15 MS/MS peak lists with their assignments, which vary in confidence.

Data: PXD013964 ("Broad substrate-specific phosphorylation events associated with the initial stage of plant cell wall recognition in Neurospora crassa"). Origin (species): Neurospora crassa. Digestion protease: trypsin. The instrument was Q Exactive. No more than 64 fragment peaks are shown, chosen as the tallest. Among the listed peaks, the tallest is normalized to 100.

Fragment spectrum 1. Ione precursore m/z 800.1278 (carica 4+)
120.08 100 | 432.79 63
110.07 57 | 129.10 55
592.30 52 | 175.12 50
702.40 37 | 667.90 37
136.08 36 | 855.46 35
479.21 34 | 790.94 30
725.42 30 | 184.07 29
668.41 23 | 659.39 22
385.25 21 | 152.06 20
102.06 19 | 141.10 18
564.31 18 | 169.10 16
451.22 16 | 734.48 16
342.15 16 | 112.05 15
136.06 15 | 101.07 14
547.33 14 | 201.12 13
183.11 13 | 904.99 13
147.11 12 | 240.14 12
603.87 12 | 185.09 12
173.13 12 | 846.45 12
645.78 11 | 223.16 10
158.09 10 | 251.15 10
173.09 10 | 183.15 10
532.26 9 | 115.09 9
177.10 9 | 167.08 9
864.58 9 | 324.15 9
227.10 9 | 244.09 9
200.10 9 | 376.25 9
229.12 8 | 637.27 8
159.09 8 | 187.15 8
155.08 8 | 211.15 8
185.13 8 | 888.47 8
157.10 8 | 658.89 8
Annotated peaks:
| m/z | ion |
|---|---|
| 175.12 | y1+ |
| 385.25 | y3+ |
| 376.25 | y6++ |
| 864.58 | y7+ |
| 432.79 | y7++ |
| 547.33 | y9++ |
| 603.87 | y10++ |
| 667.90 | y11++ |
| 725.42 | y12++ |
| 790.94 | y13++ |
| 855.46 | y14++ |
| 904.99 | y15++ |
| 342.15 | b3+ |
| 479.21 | b4+ |
| 592.30 | b5+ |
| 158.09 | y1-NH3+ |
| 734.48 | y6-NH3+ |
| 658.89 | y11-H2O++ |
| 659.39 | y11-NH3++ |
| 846.45 | y14-H2O++ |
| 324.15 | b3-H2O+ |
| 645.78 | b12-H3PO4++ |
| 177.10 | a2+ |
| 451.22 | a4+ |
| 564.31 | a5+ |
| 183.15 | IP-CO internal |
| 201.12 | VE-CO internal |
| 211.15 | IP internal |
| 223.16 | HI-CO internal |
| 229.12 | VE internal |
| 244.09 | DQ internal |
| 251.15 | HI internal |
| 101.07 | Q immonium |
| 102.06 | E immonium |
| 110.07 | H immonium |
| 120.08 | F immonium |
Best candidate: GFHHIPS[Phospho]NTDSDVEMDQLNDIPLRPIR with an M+1 precursor
Reliability: 0.45
Alternatives: GFHHIPSNT[Phospho]DSDVEMDQLNDIPLRPIR with an M+1 precursor [0.30]; GFHHIPSNTDS[Phospho]DVEMDQLNDIPLRPIR with an M+1 precursor [0.25]
Taxon: Neurospora crassa

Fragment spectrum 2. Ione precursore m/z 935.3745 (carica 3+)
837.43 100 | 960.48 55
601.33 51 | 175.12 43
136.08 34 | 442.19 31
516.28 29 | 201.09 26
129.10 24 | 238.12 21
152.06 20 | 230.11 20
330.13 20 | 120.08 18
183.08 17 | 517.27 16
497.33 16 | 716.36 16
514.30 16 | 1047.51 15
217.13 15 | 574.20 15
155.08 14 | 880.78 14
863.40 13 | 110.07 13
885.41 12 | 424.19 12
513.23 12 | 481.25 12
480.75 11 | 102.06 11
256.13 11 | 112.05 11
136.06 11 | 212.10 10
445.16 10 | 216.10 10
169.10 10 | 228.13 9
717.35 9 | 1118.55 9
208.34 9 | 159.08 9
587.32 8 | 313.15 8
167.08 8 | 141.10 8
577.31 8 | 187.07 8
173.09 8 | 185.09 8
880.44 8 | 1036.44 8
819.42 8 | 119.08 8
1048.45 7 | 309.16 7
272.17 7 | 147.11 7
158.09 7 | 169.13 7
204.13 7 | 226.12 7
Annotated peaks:
| m/z | ion |
|---|---|
| 175.12 | y1+ |
| 514.30 | y4+ |
| 601.33 | y5+ |
| 716.36 | y6+ |
| 960.48 | y8+ |
| 480.75 | y8++ |
| 1047.51 | y9+ |
| 1118.55 | y10+ |
| 230.11 | b2+ |
| 158.09 | y1-NH3+ |
| 212.10 | b2-H2O+ |
| 313.15 | b3-H2O+ |
| 442.19 | b4-H2O+ |
| 513.23 | b5-H2O+ |
| 238.12 | ASP-H2O internal |
| 256.13 | ASP internal |
| 102.06 | E immonium |
| 120.08 | F immonium |
| 136.08 | Y immonium |
| 481.25 | y8++ 13C |
Best candidate: TQTEATSDS[Phospho]YPGT[Phospho]ADASPFDSPLER with an M+1 precursor
Reliability: 0.15
Alternatives: TQT[Phospho]EATSDS[Phospho]YPGTADASPFDSPLER with an M+1 precursor [0.15]; TQTEATS[Phospho]DS[Phospho]YPGTADASPFDSPLER with an M+1 precursor [0.10]; TQTEATSDS[Phospho]Y[Phospho]PGTADASPFDSPLER with an M+1 precursor [0.05]

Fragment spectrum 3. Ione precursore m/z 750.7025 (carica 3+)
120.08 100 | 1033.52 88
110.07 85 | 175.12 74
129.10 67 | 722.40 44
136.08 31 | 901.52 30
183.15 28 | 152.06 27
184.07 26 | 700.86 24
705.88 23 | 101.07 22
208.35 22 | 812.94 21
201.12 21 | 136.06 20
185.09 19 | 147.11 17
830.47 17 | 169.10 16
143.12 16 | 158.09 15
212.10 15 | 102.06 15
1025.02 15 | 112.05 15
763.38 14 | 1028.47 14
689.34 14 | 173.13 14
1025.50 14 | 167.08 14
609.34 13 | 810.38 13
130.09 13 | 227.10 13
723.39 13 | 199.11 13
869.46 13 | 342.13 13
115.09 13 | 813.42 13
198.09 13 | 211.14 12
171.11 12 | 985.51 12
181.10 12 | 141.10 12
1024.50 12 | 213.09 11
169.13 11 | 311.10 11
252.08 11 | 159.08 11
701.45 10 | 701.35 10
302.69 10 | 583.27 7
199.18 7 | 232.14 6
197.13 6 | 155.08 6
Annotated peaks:
| m/z | ion |
|---|---|
| 175.12 | y1+ |
| 830.47 | y7+ |
| 901.52 | y8+ |
| 705.88 | y12++ |
| 763.38 | y13++ |
| 812.94 | y14++ |
| 869.46 | y15++ |
| 201.12 | b2+ |
| 158.09 | y1-NH3+ |
| 173.13 | a2+ |
| 101.07 | Q immonium |
| 102.06 | E immonium |
| 110.07 | H immonium |
Best candidate: LSGS[Phospho]SLVDRSEHAETQAILR with an M+1 precursor
Reliability: 0.40
Alternatives: LSGSS[Phospho]LVDRSEHAETQAILR with an M+1 precursor [0.40]; LS[Phospho]GSSLVDRSEHAETQAILR with an M+1 precursor [0.05]
Taxon: Neurospora crassa

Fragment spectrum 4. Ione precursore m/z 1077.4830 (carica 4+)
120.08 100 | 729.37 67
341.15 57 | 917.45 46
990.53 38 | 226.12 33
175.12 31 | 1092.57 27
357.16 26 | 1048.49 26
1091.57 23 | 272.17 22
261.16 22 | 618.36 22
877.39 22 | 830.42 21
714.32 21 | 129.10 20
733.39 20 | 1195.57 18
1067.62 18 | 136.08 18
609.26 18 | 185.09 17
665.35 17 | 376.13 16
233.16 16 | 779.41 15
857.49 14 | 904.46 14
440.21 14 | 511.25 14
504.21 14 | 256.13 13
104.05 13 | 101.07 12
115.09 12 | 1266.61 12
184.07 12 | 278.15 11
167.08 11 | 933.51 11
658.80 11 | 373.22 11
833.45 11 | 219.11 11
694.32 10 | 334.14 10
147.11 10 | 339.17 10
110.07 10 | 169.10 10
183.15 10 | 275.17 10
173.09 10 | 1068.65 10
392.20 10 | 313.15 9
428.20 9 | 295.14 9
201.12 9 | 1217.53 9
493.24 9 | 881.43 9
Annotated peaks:
| m/z | ion |
|---|---|
| 175.12 | y1+ |
| 272.17 | y2+ |
| 373.22 | y3+ |
| 729.37 | y6+ |
| 830.42 | y7+ |
| 917.45 | y8+ |
| 1048.49 | y9+ |
| 1195.57 | y10+ |
| 1266.61 | y11+ |
| 261.16 | b2+ |
| 392.20 | b3+ |
| 233.16 | a2+ |
| 295.14 | TNP-H2O internal |
| 313.15 | TNP internal |
| 341.15 | PQD internal |
| 357.16 | PMQ internal |
| 440.21 | PQDV internal |
| 511.25 | PQDVA internal |
| 101.07 | Q immonium |
| 104.05 | M immonium |
| 120.08 | F immonium |
| 136.08 | Y immonium |
Best candidate: LFMAGAMTGMTNPMQAPPTPIQY[Phospho]PQDVAAFMSTPMQTPR with an M+1 precursor
Reliability: 0.30
Alternatives: LFMAGAMT[Phospho]GMTN[Deamidated]PMQAPPTPIQYPQDVAAFMSTPMQTPR [0.25]; LFMAGAMT[Phospho]GMTNPMQAPPTPIQ[Deamidated]YPQDVAAFMSTPMQTPR [0.10]; LFMAGAMT[Phospho]GMTNPMQ[Deamidated]APPTPIQYPQDVAAFMSTPMQTPR [0.05]

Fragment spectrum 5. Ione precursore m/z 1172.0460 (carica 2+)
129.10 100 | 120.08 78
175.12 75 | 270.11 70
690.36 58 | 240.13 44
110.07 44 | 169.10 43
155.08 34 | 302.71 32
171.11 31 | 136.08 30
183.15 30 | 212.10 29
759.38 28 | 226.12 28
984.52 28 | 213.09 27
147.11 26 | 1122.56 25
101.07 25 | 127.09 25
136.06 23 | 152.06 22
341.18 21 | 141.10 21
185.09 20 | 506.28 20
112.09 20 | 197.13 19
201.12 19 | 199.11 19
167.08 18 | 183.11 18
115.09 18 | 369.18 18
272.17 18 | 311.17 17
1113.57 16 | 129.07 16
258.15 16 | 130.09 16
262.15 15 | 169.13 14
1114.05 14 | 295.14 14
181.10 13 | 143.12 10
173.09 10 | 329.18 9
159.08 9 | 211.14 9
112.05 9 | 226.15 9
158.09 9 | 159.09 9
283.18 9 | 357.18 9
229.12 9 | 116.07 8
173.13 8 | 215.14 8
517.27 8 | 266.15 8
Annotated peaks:
| m/z | ion |
|---|---|
| 175.12 | y1+ |
| 262.15 | y2+ |
| 506.28 | y4+ |
| 690.36 | y6+ |
| 258.15 | b2+ |
| 329.18 | b3+ |
| 517.27 | b5+ |
| 158.09 | y1-NH3+ |
| 759.38 | y7-H3PO4+ |
| 984.52 | y9-H3PO4+ |
| 240.13 | b2-H2O+ |
| 311.17 | b3-H2O+ |
| 1122.56 | p-H3PO4++ |
| 112.09 | R-NH3 immonium |
| 120.08 | F immonium |
Best candidate: EKATSDEEIEKPKS[Phospho]PSPFSR with an M+1 precursor
Reliability: 0.85
Alternatives: none close
Calculated monoisotopic mass: 2341.0839 Da
Taxon: Neurospora crassa

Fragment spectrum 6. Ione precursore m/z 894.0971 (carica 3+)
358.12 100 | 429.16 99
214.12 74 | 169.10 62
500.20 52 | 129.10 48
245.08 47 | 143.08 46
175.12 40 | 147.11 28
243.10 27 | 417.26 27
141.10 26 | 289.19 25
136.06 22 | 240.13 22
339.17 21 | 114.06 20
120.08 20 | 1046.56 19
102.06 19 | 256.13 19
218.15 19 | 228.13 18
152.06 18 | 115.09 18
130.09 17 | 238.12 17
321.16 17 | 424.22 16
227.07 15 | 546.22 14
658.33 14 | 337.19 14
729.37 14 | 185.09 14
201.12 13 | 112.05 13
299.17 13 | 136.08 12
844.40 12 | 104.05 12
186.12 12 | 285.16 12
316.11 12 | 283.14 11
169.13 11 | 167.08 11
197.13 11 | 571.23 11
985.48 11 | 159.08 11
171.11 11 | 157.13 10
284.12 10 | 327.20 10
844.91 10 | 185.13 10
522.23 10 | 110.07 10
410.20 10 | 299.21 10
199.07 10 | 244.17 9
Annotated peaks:
| m/z | ion |
|---|---|
| 175.12 | y1+ |
| 417.26 | y4+ |
| 143.08 | b2+ |
| 214.12 | b3+ |
| 327.20 | b4+ |
| 658.33 | y7-H3PO4+ |
| 729.37 | y8-H3PO4+ |
| 985.48 | y10-H3PO4+ |
| 424.22 | b5-NH3+ |
| 115.09 | a2+ |
| 186.12 | a3+ |
| 299.21 | a4+ |
| 285.16 | NVA internal |
| 299.17 | ALN internal |
| 102.06 | E immonium |
Best candidate: AAALNVASESLGQGVEVQQAGS[Phospho]DGGKR with an M+1 precursor
Reliability: 0.85
Alternatives: none close
Calculated monoisotopic mass: 2678.2661 Da
Taxon: Neurospora crassa

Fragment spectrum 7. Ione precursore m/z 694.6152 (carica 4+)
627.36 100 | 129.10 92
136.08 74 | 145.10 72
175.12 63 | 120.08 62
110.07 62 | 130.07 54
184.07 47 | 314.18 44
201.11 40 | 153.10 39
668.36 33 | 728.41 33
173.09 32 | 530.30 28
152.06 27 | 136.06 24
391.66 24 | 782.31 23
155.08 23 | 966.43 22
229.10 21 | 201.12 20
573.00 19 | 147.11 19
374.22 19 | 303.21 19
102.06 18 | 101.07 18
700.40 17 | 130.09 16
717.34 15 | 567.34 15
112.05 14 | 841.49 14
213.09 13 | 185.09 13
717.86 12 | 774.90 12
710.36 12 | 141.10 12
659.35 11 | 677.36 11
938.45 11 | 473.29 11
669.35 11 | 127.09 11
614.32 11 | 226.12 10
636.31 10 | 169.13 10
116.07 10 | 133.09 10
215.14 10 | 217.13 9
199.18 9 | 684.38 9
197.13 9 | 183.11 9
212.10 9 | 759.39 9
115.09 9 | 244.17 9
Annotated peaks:
| m/z | ion |
|---|---|
| 175.12 | y1+ |
| 374.22 | y4+ |
| 473.29 | y5+ |
| 530.30 | y6+ |
| 627.36 | y7+ |
| 314.18 | y7++ |
| 728.41 | y8+ |
| 841.49 | y9+ |
| 173.09 | b2+ |
| 155.08 | b2-H2O+ |
| 145.10 | a2+ |
| 110.07 | H immonium |
Best candidate: TAPMPGPHRS[Phospho]PTKPNGILLTPGVGAAR with an M+2 precursor
Reliability: 0.70
Alternatives: TAPMPGPHRSPT[Phospho]KPNGILLTPGVGAAR with an M+2 precursor [0.15]
Taxon: Neurospora crassa

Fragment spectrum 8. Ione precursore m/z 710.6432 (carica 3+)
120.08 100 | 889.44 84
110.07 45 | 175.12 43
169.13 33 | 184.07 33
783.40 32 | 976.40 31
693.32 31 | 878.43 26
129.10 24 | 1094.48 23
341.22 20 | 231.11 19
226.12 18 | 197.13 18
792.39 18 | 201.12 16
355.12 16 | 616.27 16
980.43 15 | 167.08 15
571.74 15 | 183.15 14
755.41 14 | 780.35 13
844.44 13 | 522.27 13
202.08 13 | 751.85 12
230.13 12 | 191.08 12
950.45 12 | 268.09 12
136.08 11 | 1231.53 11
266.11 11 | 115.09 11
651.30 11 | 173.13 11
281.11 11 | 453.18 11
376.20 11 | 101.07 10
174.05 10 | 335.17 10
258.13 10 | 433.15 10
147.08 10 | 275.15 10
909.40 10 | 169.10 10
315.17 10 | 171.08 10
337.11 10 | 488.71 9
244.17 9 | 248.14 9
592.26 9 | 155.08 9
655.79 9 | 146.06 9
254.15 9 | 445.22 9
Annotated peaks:
| m/z | ion |
|---|---|
| 175.12 | y1+ |
| 226.12 | y3++ |
| 522.27 | y4+ |
| 780.35 | y6+ |
| 909.40 | y7+ |
| 980.43 | y8+ |
| 1094.48 | y9+ |
| 1231.53 | y10+ |
| 616.27 | y10++ |
| 751.85 | y13++ |
| 110.07 | H immonium |
| 120.08 | F immonium |
Best candidate: ASSTS[Phospho]LTGLHNAEEEAFER with an M+1 precursor
Reliability: 0.30
Alternatives: ASS[Phospho]TSLTGLHNAEEEAFER with an M+1 precursor [0.30]; AS[Phospho]STSLTGLHNAEEEAFER with an M+1 precursor [0.20]; ASST[Phospho]SLTGLHNAEEEAFER with an M+1 precursor [0.20]
Taxon: Neurospora crassa

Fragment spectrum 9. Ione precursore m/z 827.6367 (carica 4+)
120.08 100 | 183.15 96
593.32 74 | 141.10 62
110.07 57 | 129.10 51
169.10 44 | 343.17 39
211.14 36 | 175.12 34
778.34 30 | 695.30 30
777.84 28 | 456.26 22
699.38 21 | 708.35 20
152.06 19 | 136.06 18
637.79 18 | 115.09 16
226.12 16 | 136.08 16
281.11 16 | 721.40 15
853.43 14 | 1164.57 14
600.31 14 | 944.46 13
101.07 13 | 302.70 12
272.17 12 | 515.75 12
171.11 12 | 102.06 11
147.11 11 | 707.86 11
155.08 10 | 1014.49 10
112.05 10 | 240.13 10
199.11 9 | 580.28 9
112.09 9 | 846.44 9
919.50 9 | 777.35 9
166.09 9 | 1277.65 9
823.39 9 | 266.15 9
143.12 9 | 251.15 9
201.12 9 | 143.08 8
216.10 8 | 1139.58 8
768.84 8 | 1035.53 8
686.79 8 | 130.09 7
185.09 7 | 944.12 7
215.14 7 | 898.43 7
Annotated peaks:
| m/z | ion |
|---|---|
| 175.12 | y1+ |
| 272.17 | y2+ |
| 456.26 | y4+ |
| 593.32 | y5+ |
| 708.35 | y6+ |
| 1035.53 | y9+ |
| 1164.57 | y10+ |
| 1277.65 | y11+ |
| 707.86 | y12++ |
| 853.43 | y15++ |
| 169.10 | b2+ |
| 266.15 | b3+ |
| 141.10 | a2+ |
| 101.07 | Q immonium |
| 102.06 | E immonium |
| 110.07 | H immonium |
| 112.09 | R-NH3 immonium |
Best candidate: PAPIEEGSNT[Phospho]PGRQSPGHHIELVDDHPSPR with an M+1 precursor
Reliability: 0.35
Alternatives: PAPIEEGSNTPGRQS[Phospho]PGHHIELVDDHPSPR with an M+1 precursor [0.25]; PAPIEEGS[Phospho]NTPGRQSPGHHIELVDDHPSPR with an M+1 precursor [0.15]; PAPIEEGSN[Deamidated]T[Phospho]PGRQSPGHHIELVDDHPSPR [0.10]
Taxon: Neurospora crassa

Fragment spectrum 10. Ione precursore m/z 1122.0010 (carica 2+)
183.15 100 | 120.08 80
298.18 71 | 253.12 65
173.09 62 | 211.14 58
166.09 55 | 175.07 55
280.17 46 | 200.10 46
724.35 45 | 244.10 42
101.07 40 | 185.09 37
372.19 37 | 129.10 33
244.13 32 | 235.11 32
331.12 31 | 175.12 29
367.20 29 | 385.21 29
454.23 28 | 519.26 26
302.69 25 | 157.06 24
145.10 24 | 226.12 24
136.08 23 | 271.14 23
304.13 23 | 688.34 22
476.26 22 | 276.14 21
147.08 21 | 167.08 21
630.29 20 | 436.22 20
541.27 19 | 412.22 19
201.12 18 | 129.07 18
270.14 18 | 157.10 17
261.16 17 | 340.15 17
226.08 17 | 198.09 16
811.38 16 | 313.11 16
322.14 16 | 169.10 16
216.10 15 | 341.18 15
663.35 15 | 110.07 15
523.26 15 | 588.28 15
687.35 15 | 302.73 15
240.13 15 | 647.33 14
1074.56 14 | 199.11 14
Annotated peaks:
| m/z | ion |
|---|---|
| 166.09 | y1+ |
| 253.12 | y2+ |
| 340.15 | y3+ |
| 724.35 | y7+ |
| 811.38 | y8+ |
| 173.09 | b2+ |
| 244.13 | b3+ |
| 372.19 | b4+ |
| 519.26 | b5+ |
| 235.11 | y2-H2O+ |
| 322.14 | y3-H2O+ |
| 226.12 | b3-H2O+ |
| 588.28 | b6-H2O+ |
| 687.35 | b7-H2O+ |
| 688.34 | b7-NH3+ |
| 145.10 | a2+ |
| 271.14 | AAQ internal |
| 280.17 | SPI-H2O internal |
| 298.18 | SPI internal |
| 385.21 | SPIS internal |
| 101.07 | Q immonium |
| 120.08 | F immonium |
Best candidate: TAAQFSVS[Phospho]PSTFQSPISSSSF
Reliability: 0.60
Alternatives: TAAQFSVSPS[Phospho]TFQSPISSSSF [0.15]; TAAQFSVSPST[Phospho]FQSPISSSSF [0.10]

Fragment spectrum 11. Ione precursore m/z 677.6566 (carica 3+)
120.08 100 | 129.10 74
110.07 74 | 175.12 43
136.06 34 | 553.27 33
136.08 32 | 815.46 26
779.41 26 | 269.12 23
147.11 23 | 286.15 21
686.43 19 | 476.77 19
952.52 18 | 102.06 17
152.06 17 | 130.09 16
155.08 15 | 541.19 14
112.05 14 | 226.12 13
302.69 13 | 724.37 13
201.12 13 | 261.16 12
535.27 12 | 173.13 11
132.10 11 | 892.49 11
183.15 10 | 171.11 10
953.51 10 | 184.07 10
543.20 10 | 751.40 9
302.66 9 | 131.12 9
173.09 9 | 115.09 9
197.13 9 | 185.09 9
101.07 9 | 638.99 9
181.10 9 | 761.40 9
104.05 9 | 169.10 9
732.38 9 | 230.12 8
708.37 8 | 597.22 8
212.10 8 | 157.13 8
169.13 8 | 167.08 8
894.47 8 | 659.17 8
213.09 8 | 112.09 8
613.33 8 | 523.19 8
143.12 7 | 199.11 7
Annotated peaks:
| m/z | ion |
|---|---|
| 132.10 | y1+ |
| 815.46 | y7+ |
| 952.52 | y8+ |
| 476.77 | y8++ |
| 286.15 | b2+ |
| 732.38 | y13-H3PO4++ |
| 269.12 | b2-NH3+ |
| 553.27 | b5-H3PO4+ |
| 102.06 | a1+ |
| 110.07 | H immonium |
| 112.09 | R-NH3 immonium |
Best candidate: ERPST[Phospho]PTTEHELRVDAL
Reliability: 0.65
Alternatives: ERPSTPT[Phospho]TEHELRVDAL [0.10]; ERPSTPTT[Phospho]EHELRVDAL [0.05]; ERPS[Phospho]TPTTEHELRVDAL [0.05]
Taxon: Neurospora crassa

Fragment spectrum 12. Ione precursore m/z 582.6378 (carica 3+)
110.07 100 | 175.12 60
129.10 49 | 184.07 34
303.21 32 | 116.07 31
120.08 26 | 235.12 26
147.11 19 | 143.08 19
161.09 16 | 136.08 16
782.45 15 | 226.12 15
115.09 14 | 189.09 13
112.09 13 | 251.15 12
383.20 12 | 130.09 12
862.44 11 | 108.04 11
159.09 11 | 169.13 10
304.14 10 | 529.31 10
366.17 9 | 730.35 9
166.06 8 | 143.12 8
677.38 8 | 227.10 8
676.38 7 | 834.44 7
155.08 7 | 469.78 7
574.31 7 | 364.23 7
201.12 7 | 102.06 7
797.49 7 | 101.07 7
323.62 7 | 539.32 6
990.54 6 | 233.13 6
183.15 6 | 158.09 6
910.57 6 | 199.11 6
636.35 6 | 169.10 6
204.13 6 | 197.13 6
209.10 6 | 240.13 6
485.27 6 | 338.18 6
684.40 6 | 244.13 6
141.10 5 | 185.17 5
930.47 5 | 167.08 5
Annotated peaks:
| m/z | ion |
|---|---|
| 147.11 | y1+ |
| 684.40 | y6+ |
| 797.49 | y7+ |
| 910.57 | y8+ |
| 189.09 | b2+ |
| 129.10 | y1-H2O+ |
| 130.09 | y1-NH3+ |
| 161.09 | a2+ |
| 364.23 | HII internal |
| 110.07 | H immonium |
| 120.08 | F immonium |
Best candidate: STPFS[Phospho]PHIILSTHVK with an M+2 precursor
Reliability: 0.60
Alternatives: none close

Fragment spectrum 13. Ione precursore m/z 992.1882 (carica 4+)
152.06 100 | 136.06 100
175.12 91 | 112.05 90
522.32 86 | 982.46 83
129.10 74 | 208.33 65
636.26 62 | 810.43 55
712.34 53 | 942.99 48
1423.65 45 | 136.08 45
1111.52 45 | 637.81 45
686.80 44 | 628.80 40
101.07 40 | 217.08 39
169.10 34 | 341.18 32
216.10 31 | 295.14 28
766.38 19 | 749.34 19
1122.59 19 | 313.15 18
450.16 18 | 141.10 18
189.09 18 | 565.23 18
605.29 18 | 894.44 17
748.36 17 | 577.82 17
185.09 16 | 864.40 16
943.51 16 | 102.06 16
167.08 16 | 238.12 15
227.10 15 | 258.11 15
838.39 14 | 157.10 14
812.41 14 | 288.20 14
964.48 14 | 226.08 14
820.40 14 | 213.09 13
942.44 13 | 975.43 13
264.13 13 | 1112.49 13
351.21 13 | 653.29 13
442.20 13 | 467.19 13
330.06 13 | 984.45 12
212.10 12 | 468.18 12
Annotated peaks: no assignments
Best candidate: not identified

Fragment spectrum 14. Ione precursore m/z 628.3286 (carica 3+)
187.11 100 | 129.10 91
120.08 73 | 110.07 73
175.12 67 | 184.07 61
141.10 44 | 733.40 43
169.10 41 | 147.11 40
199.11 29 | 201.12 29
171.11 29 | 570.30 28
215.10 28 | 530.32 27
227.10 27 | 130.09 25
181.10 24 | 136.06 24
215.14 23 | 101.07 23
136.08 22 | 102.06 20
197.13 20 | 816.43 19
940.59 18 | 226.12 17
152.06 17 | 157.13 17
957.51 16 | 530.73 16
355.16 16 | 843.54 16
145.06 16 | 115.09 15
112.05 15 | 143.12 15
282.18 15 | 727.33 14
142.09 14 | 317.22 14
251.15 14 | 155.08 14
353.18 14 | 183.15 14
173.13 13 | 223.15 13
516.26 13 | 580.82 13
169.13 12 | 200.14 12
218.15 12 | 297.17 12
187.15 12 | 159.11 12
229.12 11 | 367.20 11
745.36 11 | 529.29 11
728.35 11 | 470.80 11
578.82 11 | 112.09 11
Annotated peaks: no assignments
Best candidate: no reliable match

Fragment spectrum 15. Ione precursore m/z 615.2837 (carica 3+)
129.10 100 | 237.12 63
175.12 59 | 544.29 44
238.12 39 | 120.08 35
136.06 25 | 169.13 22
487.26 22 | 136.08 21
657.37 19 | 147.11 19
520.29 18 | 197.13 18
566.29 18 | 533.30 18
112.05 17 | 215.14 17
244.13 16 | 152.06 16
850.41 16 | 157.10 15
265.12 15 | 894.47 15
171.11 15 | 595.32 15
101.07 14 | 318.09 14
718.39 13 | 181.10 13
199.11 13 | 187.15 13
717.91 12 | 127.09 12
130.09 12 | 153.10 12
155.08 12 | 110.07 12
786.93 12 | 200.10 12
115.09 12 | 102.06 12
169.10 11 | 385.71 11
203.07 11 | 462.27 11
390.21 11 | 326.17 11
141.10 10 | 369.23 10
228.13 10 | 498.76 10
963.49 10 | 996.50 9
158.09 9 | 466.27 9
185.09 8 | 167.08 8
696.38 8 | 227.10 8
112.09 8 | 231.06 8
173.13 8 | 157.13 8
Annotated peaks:
| m/z | ion |
|---|---|
| 175.12 | y1+ |
| 462.27 | y4+ |
| 533.30 | y5+ |
| 718.39 | y8+ |
| 158.09 | y1-NH3+ |
| 112.09 | R-NH3 immonium |
Best candidate: S[Phospho]KGWGGASSLN[Deamidated]GGAASSLR
Reliability: 0.55
Alternatives: none close